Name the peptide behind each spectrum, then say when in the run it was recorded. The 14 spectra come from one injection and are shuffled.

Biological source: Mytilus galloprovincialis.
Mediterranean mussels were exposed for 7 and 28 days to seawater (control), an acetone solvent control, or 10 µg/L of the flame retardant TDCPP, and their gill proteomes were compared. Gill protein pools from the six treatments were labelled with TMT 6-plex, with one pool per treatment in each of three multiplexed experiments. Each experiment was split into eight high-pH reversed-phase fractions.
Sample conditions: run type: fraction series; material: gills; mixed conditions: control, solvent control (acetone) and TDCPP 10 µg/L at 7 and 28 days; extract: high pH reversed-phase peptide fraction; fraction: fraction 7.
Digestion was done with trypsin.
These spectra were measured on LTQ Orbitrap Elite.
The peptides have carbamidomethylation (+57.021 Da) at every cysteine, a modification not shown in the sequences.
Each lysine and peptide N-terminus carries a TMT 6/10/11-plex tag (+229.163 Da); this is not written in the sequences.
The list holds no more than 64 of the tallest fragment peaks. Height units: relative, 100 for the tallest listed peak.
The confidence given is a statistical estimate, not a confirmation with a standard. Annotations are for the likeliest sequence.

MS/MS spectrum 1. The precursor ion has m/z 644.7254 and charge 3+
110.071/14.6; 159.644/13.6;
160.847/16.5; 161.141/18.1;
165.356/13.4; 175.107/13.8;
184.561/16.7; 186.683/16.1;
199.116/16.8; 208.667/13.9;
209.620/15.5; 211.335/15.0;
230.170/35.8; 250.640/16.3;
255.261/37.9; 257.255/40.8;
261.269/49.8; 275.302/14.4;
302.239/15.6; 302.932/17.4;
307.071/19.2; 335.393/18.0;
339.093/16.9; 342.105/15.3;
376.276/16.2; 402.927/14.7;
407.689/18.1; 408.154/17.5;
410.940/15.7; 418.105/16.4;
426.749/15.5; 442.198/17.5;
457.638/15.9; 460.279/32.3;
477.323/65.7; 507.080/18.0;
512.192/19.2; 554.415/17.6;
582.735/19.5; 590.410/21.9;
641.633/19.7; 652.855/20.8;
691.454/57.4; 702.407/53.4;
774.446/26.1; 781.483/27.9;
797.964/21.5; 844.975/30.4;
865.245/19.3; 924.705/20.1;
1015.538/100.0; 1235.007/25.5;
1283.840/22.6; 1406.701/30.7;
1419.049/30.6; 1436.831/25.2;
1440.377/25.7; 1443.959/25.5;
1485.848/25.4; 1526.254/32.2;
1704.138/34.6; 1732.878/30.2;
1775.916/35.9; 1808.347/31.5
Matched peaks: {"y1": 376.276, "y2": 477.323, "y3": 590.410, "y4": 691.454, "b2": 460.279, "b4": 702.407, "b8": 1015.538, "cleaved tag": 230.170}
Sequences that fit:
- VMIEAGQGLITITK (99%)
RT (min): 173.2

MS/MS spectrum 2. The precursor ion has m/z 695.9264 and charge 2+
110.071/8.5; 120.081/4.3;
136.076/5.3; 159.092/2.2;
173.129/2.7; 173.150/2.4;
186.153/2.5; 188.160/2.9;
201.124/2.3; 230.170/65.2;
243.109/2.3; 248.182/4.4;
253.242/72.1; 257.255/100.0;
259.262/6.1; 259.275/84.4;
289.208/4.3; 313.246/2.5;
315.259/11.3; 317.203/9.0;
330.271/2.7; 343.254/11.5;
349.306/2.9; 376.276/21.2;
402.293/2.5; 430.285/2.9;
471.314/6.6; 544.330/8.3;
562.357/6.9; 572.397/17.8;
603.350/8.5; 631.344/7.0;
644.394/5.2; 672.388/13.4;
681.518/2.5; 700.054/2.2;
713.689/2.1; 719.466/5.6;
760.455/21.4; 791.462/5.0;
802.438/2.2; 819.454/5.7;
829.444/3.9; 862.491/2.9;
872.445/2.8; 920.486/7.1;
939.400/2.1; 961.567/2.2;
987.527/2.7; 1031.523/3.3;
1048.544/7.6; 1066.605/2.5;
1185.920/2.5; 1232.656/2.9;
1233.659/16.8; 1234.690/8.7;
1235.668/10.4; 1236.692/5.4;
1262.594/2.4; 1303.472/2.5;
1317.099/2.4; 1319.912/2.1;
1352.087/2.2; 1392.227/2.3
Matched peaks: {"y1": 376.276, "y3": 572.397, "y4": 719.466, "y6": 961.567, "b1": 317.203, "b2": 430.285, "b3": 544.330, "b4": 672.388, "b5": 819.454, "a1": 289.208, "a2": 402.293, "a4": 644.394, "a5": 791.462, "immonium F": 120.081, "cleaved tag": 230.170}
Sequences that fit:
- SINQFPVK (99%)
RT (min): 110.0

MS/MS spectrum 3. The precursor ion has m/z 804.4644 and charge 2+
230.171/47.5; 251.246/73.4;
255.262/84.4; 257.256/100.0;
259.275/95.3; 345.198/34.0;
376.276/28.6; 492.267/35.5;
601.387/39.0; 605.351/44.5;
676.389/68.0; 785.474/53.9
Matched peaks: {"y1": 376.276, "y3": 601.387, "y5": 785.474, "b1": 345.198, "b2": 492.267, "b3": 605.351, "b4": 676.389, "cleaved tag": 230.171}
Sequences that fit:
- DFLAFPSPQK (99%)
RT (min): 156.5

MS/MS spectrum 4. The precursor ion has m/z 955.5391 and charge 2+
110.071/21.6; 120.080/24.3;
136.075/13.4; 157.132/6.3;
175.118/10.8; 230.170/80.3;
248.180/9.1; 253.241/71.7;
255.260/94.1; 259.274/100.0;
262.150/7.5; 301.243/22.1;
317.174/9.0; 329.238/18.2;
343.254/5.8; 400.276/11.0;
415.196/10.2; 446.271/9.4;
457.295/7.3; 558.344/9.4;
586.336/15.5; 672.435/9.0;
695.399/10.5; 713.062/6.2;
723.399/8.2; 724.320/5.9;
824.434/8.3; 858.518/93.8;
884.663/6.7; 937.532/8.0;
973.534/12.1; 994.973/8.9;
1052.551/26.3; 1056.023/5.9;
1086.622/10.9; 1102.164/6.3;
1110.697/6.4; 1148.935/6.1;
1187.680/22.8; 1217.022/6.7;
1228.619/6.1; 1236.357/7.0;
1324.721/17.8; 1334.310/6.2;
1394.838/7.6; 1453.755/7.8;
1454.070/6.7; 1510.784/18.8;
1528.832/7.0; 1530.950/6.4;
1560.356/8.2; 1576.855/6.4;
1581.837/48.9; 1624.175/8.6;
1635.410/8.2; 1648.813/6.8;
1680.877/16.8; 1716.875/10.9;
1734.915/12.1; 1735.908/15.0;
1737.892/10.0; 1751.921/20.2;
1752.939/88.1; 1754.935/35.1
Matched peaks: {"y1": 175.118, "y2": 262.150, "y4": 446.271, "y6": 672.435, "y7": 858.518, "y8": 973.534, "y9": 1086.622, "y10": 1187.680, "y11": 1324.721, "y12": 1453.755, "y13": 1510.784, "y14": 1581.837, "b1": 329.238, "b2": 400.276, "b3": 457.295, "b4": 586.336, "b5": 723.399, "b6": 824.434, "b7": 937.532, "b8": 1052.551, "a1": 301.243, "a4": 558.344, "a5": 695.399, "int(LDW)": 415.196, "immonium H": 110.071, "cleaved tag": 230.170}
Sequences that fit:
- VAGEHTLDWLLAISR (99%)
RT (min): 186.1

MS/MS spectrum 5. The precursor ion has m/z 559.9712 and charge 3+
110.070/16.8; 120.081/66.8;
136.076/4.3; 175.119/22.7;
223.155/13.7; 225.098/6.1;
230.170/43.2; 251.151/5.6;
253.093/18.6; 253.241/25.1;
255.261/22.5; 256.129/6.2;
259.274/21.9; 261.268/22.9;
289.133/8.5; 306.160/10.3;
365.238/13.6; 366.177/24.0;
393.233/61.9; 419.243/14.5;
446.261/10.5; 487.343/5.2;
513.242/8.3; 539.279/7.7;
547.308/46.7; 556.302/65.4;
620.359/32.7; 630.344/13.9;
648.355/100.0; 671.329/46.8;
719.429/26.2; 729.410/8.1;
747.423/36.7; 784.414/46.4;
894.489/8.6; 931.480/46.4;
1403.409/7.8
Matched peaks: {"y1": 175.119, "y2": 306.160, "y3": 419.243, "y4": 556.302, "y5": 671.329, "y6": 784.414, "y7": 931.480, "b1": 393.233, "b3": 547.308, "b4": 648.355, "b5": 747.423, "b6": 894.489, "y2-NH3": 289.133, "y4-NH3": 539.279, "b5-H2O": 729.410, "a1": 365.238, "a4": 620.359, "a5": 719.429, "int(HI-CO)": 223.155, "int(DH-CO)": 225.098, "int(HI)": 251.151, "int(DH)": 253.093, "int(PGT)": 256.129, "int(LDH)": 366.177, "int(FLDH)": 513.242, "immonium H": 110.070, "immonium F": 120.081, "immonium Y": 136.076, "cleaved tag": 230.170}
Sequences that fit:
- YPGTVFLDHIMR (99%)
RT (min): 151.2

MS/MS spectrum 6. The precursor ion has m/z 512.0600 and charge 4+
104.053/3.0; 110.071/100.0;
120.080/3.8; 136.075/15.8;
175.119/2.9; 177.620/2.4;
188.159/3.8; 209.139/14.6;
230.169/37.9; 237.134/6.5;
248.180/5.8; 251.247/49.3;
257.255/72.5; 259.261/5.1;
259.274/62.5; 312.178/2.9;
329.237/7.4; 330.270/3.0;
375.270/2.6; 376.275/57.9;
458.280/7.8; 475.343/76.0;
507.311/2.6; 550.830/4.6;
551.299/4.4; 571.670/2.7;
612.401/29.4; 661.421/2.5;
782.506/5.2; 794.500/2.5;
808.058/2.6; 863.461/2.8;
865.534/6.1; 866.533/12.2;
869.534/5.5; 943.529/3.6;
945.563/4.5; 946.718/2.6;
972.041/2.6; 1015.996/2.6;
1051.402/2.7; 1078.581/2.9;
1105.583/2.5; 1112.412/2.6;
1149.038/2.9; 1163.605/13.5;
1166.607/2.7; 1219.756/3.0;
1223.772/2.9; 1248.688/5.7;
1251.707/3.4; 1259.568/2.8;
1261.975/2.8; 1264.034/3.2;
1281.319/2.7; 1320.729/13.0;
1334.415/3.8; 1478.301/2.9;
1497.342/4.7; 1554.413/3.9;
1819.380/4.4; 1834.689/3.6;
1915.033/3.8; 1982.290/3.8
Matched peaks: {"y1": 376.275, "y2": 475.343, "y3": 612.401, "y5": 782.506, "y6": 945.563, "b1": 329.237, "b2": 458.280, "b6 2+": 550.830, "b8": 1320.729, "int(HV-CO)": 209.139, "int(HV)": 237.134, "immonium M": 104.053, "immonium H": 110.071, "immonium Y": 136.075, "cleaved tag": 230.169}
Sequences that fit:
- VEKPGMYGIHVK (99%)
RT (min): 98.4

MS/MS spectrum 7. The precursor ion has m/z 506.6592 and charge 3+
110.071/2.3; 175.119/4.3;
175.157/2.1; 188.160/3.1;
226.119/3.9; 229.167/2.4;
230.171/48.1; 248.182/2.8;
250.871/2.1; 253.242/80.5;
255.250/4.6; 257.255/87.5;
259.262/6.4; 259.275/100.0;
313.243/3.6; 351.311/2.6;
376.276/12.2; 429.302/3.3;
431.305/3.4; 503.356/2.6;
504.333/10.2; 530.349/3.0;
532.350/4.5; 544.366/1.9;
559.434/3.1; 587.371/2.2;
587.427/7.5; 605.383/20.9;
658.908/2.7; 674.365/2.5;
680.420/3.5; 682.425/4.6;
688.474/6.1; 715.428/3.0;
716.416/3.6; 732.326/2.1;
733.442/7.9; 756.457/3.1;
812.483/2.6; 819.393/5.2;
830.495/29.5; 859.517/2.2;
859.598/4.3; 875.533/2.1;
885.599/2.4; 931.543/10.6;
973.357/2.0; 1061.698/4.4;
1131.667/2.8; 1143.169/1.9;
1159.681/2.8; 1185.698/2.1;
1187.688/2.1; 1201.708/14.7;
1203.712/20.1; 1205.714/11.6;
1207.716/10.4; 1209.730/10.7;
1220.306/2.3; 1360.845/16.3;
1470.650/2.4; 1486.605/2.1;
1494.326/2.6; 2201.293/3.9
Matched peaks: {"y1": 376.276, "y2": 504.333, "y3": 605.383, "y4": 733.442, "y5": 830.495, "y6": 931.543, "b1": 587.427, "b2": 688.474, "y3-H2O": 587.371, "y4-H2O": 715.428, "y4-NH3": 716.416, "y5-H2O": 812.483, "a1": 559.434, "cleaved tag": 230.171}
Sequences that fit:
- KTPQTQK (99%)
RT (min): 38.4

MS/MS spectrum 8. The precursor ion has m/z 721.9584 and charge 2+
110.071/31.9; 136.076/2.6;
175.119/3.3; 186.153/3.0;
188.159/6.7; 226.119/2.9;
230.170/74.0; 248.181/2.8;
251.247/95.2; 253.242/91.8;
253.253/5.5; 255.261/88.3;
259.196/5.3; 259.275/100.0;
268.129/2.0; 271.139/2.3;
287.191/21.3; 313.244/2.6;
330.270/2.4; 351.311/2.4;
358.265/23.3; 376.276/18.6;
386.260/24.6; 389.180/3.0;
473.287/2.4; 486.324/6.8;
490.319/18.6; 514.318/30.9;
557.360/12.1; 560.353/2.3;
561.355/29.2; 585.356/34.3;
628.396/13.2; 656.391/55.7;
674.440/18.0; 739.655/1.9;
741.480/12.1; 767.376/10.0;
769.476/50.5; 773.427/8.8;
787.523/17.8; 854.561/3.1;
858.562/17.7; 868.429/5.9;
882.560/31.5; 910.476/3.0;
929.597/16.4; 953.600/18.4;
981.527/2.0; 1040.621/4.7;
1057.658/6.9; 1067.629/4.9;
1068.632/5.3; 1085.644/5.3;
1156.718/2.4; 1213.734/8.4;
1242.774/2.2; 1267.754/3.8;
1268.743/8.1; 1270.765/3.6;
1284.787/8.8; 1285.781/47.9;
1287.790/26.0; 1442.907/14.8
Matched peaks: {"y1": 376.276, "y2": 490.319, "y3": 561.355, "y4": 674.440, "y5": 787.523, "y6": 858.562, "y7": 929.597, "y8": 1057.658, "y9": 1156.718, "b1": 287.191, "b2": 386.260, "b3": 514.318, "b4": 585.356, "b5": 656.391, "b6": 769.476, "b7": 882.560, "b8": 953.600, "y2-NH3": 473.287, "y8-NH3": 1040.621, "a1": 259.196, "a2": 358.265, "a3": 486.324, "a4": 557.360, "a5": 628.396, "a6": 741.480, "a7": 854.561, "precursor": 1442.907, "int(QAA)": 271.139, "cleaved tag": 230.170}
Sequences that fit:
- GVQAALLANK (99%)
RT (min): 114.7

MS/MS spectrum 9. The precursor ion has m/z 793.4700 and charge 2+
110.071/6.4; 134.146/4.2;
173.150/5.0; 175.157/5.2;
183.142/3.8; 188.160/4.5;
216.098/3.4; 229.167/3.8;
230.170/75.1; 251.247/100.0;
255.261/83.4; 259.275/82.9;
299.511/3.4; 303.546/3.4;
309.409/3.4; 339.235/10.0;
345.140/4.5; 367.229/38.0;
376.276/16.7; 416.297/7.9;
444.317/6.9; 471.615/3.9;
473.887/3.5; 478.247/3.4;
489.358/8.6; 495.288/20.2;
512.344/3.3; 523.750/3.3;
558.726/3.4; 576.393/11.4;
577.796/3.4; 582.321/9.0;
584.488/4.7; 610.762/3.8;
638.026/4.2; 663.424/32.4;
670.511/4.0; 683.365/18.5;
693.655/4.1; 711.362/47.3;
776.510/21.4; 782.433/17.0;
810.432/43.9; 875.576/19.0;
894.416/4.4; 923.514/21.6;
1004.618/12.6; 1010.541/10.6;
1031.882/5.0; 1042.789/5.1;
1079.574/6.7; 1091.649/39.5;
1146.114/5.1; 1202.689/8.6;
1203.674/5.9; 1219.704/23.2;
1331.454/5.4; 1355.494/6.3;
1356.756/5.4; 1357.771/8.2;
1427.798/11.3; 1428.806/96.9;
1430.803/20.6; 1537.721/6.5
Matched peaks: {"y1": 376.276, "y2": 489.358, "y3": 576.393, "y4": 663.424, "y5": 776.510, "y6": 875.576, "y7": 1004.618, "y8": 1091.649, "y9": 1219.704, "b1": 367.229, "b2": 495.288, "b3": 582.321, "b4": 711.362, "b5": 810.432, "b6": 923.514, "b7": 1010.541, "y9-NH3": 1202.689, "b8-H2O": 1079.574, "a1": 339.235, "a4": 683.365, "a5": 782.433, "int(QSE)": 345.140, "immonium H": 110.071, "cleaved tag": 230.170}
Sequences that fit:
- HQSEVISSLK (99%)
RT (min): 75.4

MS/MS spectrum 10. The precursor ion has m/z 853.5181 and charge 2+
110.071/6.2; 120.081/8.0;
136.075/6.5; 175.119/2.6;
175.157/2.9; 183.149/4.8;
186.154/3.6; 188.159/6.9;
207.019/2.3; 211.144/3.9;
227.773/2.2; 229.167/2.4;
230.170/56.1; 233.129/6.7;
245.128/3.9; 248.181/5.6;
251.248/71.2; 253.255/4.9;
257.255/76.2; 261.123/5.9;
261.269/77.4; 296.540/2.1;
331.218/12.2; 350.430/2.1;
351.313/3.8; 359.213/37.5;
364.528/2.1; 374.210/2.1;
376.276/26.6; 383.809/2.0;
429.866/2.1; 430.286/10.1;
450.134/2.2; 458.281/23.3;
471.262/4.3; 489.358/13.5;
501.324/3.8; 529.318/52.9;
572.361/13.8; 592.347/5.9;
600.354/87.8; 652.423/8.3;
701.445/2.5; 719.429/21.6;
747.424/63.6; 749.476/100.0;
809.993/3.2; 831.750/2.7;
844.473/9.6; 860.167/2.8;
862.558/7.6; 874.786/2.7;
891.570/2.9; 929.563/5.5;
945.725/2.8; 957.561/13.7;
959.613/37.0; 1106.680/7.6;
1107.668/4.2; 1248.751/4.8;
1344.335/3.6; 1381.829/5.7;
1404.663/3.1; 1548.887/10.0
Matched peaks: {"y1": 376.276, "y2": 489.358, "y3": 652.423, "y4": 749.476, "y5": 862.558, "y6": 959.613, "y7": 1106.680, "y9": 1248.751, "b1": 359.213, "b2": 458.281, "b3": 529.318, "b4": 600.354, "b5": 747.424, "b6": 844.473, "b7": 957.561, "a1": 331.218, "a2": 430.286, "a3": 501.324, "a4": 572.361, "a5": 719.429, "a7": 929.563, "int(PL-CO)": 183.149, "int(PL)": 211.144, "int(PY-CO)": 233.129, "int(FP)": 245.128, "int(PY)": 261.123, "int(LPY)": 374.210, "int(PLPY)": 471.262, "immonium F": 120.081, "immonium Y": 136.075, "cleaved tag": 230.170}
Sequences that fit:
- EVAAFPLPYLK (99%)
RT (min): 180.1

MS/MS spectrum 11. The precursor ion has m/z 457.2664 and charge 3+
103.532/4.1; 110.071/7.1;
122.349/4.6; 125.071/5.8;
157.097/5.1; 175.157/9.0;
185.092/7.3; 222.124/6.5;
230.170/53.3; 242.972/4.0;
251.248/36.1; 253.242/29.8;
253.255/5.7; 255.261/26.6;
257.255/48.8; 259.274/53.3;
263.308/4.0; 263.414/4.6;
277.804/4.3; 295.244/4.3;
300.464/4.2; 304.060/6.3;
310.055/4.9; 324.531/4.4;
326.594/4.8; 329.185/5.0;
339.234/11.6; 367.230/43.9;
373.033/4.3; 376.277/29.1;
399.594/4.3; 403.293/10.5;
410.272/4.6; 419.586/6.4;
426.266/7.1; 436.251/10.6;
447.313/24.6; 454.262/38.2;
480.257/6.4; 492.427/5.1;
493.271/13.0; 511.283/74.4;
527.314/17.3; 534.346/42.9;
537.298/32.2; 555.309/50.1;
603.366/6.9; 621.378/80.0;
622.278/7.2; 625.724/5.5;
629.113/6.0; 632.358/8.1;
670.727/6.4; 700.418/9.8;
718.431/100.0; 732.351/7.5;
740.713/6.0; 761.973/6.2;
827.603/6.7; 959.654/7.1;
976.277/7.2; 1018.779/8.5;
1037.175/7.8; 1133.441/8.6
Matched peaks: {"y1": 376.277, "y2": 447.313, "y3": 534.346, "y4": 621.378, "y5": 718.431, "b1": 367.230, "b2": 454.262, "b3": 555.309, "y4-H2O": 603.366, "y5-H2O": 700.418, "b2-H2O": 436.251, "b3-H2O": 537.298, "a1": 339.234, "a2": 426.266, "a3": 527.314, "int(PS-CO)": 157.097, "int(PS)": 185.092, "immonium H": 110.071, "cleaved tag": 230.170}
Sequences that fit:
- HSTPPSSAK (99%)
RT (min): 23.9

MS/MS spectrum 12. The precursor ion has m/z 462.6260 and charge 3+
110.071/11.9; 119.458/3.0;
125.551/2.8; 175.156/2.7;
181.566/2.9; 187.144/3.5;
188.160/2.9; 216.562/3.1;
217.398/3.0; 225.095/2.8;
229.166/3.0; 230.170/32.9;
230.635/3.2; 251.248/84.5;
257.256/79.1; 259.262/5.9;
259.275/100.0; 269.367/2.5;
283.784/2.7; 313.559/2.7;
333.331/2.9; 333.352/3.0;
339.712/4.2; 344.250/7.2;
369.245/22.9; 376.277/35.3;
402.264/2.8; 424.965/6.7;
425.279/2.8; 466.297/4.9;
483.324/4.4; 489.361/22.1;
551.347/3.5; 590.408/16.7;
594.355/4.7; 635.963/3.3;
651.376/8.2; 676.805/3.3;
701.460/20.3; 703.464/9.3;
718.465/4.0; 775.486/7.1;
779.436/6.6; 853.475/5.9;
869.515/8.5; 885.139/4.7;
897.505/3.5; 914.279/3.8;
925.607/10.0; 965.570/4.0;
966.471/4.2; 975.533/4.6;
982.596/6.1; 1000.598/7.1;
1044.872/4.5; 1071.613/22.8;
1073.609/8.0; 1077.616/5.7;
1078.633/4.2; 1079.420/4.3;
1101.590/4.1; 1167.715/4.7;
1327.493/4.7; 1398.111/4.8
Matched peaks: {"y1": 376.277, "y2": 489.361, "y3": 590.408, "y4": 718.465, "y5": 775.486, "y7": 1000.598, "b2": 483.324, "b6": 897.505, "y7-H2O": 982.596, "b2-NH3": 466.297, "b3-NH3": 594.355, "b4-NH3": 651.376, "b5-NH3": 779.436, "a6": 869.515, "cleaved tag": 230.170}
Sequences that fit:
- RPQGQTLK (99%)
RT (min): 38.2

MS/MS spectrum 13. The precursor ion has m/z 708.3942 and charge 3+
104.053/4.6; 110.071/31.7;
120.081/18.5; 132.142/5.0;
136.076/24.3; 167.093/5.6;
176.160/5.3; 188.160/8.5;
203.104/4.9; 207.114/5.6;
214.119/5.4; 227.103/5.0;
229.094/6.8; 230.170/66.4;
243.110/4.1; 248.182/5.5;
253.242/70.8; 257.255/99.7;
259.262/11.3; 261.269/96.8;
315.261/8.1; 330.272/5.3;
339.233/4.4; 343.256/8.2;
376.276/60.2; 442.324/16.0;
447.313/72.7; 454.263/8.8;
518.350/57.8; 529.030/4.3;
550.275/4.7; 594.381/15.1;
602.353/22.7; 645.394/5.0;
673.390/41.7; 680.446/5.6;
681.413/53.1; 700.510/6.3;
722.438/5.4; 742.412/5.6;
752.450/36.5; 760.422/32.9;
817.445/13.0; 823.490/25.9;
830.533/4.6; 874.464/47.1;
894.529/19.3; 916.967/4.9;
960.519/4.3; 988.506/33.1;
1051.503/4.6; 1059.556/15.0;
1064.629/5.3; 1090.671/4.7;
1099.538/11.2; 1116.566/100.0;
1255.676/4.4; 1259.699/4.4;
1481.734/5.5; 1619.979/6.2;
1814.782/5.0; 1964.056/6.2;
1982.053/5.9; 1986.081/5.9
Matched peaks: {"y1": 376.276, "y2": 447.313, "y3": 518.350, "y4": 681.413, "y5": 752.450, "y6": 823.490, "y7": 894.529, "y9": 1064.629, "b1": 343.256, "b2": 442.324, "b3": 602.353, "b4": 673.390, "b5": 760.422, "b6": 817.445, "b7": 874.464, "b8": 988.506, "b10": 1116.566, "b5-H2O": 742.412, "b10-NH3": 1099.538, "a1": 315.261, "a4": 645.394, "a8": 960.519, "int(AAA)": 214.119, "int(GGN)": 229.094, "int(GNA)": 243.110, "immonium Y": 136.076, "cleaved tag": 230.170}
Sequences that fit:
- IVCASGGNAGLAAAYAAK (99%)
RT (min): 132.1

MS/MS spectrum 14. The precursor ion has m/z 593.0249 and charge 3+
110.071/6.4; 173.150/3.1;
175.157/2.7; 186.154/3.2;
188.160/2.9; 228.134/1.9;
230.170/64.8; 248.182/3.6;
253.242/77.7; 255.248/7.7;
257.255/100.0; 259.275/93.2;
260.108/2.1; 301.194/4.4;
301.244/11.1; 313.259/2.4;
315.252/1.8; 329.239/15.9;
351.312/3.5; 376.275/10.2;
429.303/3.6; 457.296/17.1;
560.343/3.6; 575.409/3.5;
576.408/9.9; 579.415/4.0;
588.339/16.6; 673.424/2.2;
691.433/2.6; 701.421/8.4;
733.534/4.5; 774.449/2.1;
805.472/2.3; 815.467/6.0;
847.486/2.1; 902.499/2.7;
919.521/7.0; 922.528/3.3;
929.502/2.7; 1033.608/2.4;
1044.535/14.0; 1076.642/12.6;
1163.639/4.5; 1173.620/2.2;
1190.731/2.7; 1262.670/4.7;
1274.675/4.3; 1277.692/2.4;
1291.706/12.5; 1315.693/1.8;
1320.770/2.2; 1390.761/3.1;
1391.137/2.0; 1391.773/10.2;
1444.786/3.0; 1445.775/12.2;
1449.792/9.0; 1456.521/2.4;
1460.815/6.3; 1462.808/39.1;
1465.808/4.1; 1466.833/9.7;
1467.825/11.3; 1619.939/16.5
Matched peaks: {"y1": 376.275, "y2": 733.534, "y5": 1076.642, "y7": 1320.770, "b1": 329.239, "b2": 457.296, "b3": 588.339, "b4": 701.421, "b5": 815.467, "b6": 929.502, "b7": 1044.535, "a1": 301.244, "a2": 429.303, "a3": 560.343, "a4": 673.424, "cleaved tag": 230.170}
Sequences that fit:
- VQMINNDKK (99%)
RT (min): 79.6